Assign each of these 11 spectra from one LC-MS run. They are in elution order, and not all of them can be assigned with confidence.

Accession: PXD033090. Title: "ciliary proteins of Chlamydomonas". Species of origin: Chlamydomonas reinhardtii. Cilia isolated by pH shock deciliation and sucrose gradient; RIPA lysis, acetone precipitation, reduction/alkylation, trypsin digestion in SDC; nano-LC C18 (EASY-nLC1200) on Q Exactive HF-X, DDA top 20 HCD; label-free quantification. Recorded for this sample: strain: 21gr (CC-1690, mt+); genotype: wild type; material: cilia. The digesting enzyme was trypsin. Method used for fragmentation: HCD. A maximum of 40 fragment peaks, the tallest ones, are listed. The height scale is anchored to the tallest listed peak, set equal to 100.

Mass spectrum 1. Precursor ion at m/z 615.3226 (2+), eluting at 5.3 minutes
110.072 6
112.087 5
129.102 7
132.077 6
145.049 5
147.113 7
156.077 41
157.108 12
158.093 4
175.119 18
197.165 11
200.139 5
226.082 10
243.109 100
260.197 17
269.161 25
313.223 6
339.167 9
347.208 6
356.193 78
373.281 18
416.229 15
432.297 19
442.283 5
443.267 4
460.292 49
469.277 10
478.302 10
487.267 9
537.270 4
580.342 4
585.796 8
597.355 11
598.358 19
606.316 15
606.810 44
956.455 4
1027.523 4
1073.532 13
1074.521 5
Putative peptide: RPGGGSSVGGGSVR (confidence 0.60)
Matched peaks:
175.119 → y1
1073.532 → y13
537.270 → y13 2+
956.455 → b12
157.108 → y1-H2O
158.093 → y1-NH3
606.316 → precursor-H2O 2+
606.810 → precursor-NH3 2+
112.087 → imm(R-NH3)

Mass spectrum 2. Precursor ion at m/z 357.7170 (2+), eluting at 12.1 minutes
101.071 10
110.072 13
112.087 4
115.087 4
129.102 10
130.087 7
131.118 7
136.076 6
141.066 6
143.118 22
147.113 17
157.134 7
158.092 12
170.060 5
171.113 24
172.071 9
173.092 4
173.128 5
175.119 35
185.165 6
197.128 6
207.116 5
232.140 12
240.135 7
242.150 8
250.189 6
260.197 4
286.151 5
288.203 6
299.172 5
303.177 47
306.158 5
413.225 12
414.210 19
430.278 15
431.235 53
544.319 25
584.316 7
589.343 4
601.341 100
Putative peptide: LGLQAGR (confidence 0.99)
Matched peaks:
175.119 → y1
232.140 → y2
303.177 → y3
431.235 → y4
544.319 → y5
601.341 → y6
171.113 → b2
158.092 → y1-NH3
286.151 → y3-NH3
413.225 → y4-H2O
414.210 → y4-NH3
584.316 → y6-NH3
143.118 → a2
242.150 → int LQ
299.172 → int GLQ
101.071 → imm(Q)
112.087 → imm(R-NH3)

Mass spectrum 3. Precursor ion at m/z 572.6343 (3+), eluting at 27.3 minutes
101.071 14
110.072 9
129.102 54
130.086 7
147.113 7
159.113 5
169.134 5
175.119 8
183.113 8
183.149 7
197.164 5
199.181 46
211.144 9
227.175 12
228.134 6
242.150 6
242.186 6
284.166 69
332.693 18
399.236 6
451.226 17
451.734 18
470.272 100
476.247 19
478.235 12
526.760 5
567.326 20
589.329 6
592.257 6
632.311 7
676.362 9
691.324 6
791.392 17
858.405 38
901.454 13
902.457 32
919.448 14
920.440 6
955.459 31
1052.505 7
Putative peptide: RIEAPPPPPENASGAGR (confidence 0.99)
Matched peaks:
175.119 → y1
632.311 → y7
858.405 → y9
955.459 → y10
478.235 → y10 2+
1052.505 → y11
526.760 → y11 2+
399.236 → b3
470.272 → b4
567.326 → b5
284.166 → b5 2+
332.693 → b6 2+

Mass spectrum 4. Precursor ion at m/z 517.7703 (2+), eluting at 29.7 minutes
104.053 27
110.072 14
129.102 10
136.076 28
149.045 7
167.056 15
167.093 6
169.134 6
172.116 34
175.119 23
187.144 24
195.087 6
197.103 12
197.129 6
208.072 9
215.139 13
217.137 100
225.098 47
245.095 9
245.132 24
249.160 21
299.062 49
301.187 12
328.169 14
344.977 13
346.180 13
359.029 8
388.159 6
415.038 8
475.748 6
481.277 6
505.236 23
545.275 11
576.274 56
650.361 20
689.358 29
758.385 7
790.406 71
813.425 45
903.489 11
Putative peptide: MLTLASNER (confidence 0.99)
Matched peaks:
175.119 → y1
505.236 → y4
576.274 → y5
689.358 → y6
790.406 → y7
903.489 → y8
245.132 → b2
346.180 → b3
328.169 → b3-H2O
217.137 → a2
187.144 → int LT-CO
197.129 → int LT-H2O
215.139 → int LT
104.053 → imm(M)

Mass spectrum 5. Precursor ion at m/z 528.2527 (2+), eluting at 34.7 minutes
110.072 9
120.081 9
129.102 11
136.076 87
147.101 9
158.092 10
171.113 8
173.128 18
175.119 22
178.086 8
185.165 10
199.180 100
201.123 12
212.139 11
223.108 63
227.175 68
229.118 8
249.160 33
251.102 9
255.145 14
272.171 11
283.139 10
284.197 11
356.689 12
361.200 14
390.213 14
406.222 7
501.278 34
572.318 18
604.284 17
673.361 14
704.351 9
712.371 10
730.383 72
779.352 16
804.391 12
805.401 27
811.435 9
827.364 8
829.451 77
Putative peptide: YLAC(cam)GTWGK (confidence 0.65); SYTVNEWR via the M+1 peak (confidence 0.15)
More than one peptide fits the precursor and some of the fragments.
Matched peaks (best match):
390.213 → y3
779.352 → y7
129.102 → y1-H2O
249.160 → a2
136.076 → imm(Y)
Probably co-isolated: LLVGTAGTAPR, charge 2, m/z 528.31; its peaks: y1 175.119, b2 227.175, y2 272.171, y5 501.278, y6 572.318, y7 673.361, y8 730.383, y9 829.451

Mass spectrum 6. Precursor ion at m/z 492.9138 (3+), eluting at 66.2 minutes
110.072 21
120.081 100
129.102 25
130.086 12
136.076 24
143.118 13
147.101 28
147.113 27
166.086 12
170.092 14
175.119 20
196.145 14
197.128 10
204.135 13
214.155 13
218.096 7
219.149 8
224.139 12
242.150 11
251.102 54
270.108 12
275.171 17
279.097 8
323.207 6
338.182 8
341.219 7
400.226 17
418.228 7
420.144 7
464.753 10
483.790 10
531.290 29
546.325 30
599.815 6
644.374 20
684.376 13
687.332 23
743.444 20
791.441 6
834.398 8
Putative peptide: DYAGAAHAFQQGLK (confidence 0.90)
Matched peaks:
147.113 → y1
791.441 → y7
464.753 → y8 2+
599.815 → y12 2+
279.097 → b2
129.102 → y1-H2O
130.086 → y1-NH3
251.102 → a2
110.072 → imm(H)
120.081 → imm(F)
136.076 → imm(Y)

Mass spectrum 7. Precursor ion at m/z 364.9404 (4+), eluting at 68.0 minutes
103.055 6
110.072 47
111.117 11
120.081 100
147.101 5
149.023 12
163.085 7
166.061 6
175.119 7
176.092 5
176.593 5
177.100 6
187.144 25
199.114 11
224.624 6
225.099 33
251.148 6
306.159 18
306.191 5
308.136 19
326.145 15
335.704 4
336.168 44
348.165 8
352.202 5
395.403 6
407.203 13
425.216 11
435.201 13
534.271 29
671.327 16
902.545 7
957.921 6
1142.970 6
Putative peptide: SHTVFTIHVEMR (confidence 0.99)
Matched peaks:
175.119 → y1
306.159 → y2
435.201 → y3
534.271 → y4
671.327 → y5
336.168 → y5 2+
225.099 → b2
326.145 → b3
425.216 → b4
308.136 → b3-H2O
407.203 → b4-H2O
251.148 → int IH
110.072 → imm(H)
120.081 → imm(F)

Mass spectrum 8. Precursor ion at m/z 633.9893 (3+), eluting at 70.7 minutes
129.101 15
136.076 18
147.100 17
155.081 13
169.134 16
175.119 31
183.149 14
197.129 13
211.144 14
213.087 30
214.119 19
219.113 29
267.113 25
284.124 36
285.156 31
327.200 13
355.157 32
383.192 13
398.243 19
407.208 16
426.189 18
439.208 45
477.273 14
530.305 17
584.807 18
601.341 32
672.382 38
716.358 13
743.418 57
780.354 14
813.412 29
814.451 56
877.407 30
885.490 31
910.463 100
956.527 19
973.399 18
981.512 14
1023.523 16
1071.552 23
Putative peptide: EVRPALEDLPGM(ox)SAEAAK (confidence 0.60)
Matched peaks:
780.354 → y8
877.407 → y9
439.208 → y9 2+
910.463 → b8
129.101 → y1-H2O
716.358 → y8-CH4SO
813.412 → y9-CH4SO
407.208 → y9-CH4SO 2+

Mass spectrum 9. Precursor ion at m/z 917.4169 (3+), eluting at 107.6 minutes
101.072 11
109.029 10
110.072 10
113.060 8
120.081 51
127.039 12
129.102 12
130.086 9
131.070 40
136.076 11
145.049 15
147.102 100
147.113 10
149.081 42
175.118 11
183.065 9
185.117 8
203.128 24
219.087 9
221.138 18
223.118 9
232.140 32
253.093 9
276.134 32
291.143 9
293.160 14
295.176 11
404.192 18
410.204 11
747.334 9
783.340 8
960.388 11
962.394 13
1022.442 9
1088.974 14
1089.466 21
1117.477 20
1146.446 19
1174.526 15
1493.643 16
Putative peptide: AGFQLGPGVDEDAPHLADC(cam)GGGGAGPDGR (confidence 0.90)
Matched peaks:
175.118 → y1
232.140 → y2
960.388 → y11
1146.446 → y13
1493.643 → y16
747.334 → y16 2+
962.394 → y20 2+
1088.974 → y23 2+
1117.477 → y24 2+
276.134 → b3
404.192 → b4
783.340 → y10-NH3
101.072 → a2
110.072 → imm(H)
120.081 → imm(F)
1089.466 → y23 2+ isotope

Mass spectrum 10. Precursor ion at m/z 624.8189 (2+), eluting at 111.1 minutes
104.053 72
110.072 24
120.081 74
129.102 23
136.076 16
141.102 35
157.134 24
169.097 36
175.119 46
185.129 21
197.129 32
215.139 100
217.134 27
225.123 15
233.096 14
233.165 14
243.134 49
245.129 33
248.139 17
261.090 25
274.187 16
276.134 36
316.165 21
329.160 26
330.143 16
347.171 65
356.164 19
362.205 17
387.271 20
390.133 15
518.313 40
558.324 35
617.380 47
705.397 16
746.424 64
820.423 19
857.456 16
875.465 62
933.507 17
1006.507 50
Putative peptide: ELMEEVMLVR (confidence 0.99)
Matched peaks:
175.119 → y1
274.187 → y2
387.271 → y3
518.313 → y4
617.380 → y5
746.424 → y6
875.465 → y7
1006.507 → y8
243.134 → b2
857.456 → y7-H2O
225.123 → b2-H2O
356.164 → b3-H2O
215.139 → a2
233.096 → int ME-CO
261.090 → int ME
390.133 → int MEE
104.053 → imm(M)

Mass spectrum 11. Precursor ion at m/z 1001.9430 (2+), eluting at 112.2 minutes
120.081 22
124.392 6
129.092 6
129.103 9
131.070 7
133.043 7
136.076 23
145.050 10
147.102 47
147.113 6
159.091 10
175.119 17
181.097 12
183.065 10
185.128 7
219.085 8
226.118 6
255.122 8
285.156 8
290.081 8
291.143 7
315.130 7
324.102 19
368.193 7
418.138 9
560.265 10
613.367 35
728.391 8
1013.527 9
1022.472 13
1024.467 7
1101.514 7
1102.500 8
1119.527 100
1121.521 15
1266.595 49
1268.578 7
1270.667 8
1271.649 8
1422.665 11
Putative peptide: YC(cam)EQGVFPPGEFSAAMGR (confidence 0.90)
Matched peaks:
175.119 → y1
1022.472 → y10
1119.527 → y11
560.265 → y11 2+
1266.595 → y12
324.102 → b2
1101.514 → y11-H2O
1102.500 → y11-NH3
285.156 → int QGV
290.081 → int C(cam)E
315.130 → int EQG
418.138 → int C(cam)EQ
120.081 → imm(F)
133.043 → imm(C(cam))
136.076 → imm(Y)